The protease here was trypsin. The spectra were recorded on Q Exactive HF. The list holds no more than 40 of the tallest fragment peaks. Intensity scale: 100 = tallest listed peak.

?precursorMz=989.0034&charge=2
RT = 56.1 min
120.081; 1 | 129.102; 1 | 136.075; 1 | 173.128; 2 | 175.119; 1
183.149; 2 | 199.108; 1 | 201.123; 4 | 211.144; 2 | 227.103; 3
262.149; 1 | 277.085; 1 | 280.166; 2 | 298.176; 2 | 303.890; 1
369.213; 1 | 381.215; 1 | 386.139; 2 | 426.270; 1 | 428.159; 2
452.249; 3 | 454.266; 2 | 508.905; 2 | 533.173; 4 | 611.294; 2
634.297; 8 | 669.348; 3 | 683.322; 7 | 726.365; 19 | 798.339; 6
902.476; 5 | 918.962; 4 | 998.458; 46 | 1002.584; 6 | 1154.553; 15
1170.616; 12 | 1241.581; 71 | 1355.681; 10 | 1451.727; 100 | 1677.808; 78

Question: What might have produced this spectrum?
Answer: SLVPEPLSGVSIDEFMTR
Estimated confidence: 99%

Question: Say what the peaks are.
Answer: y1 175.119, y5 683.322, y6 798.339, y8 998.458, y10 1154.553, y11 1241.581, y13 1451.727, y13++ 726.365, y15 1677.808, b2 201.123, a2 173.128, int. PL-CO 183.149, int. PE-CO 199.108, int. PL 211.144, int. PE 227.103, int. PLS-H2O 280.166, int. PLS 298.176, int. PLSGV 454.266, imm(F) 120.081

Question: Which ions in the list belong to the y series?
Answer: y1, y5, y6, y8, y10, y11, y13 and y15.

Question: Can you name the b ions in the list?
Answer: b2.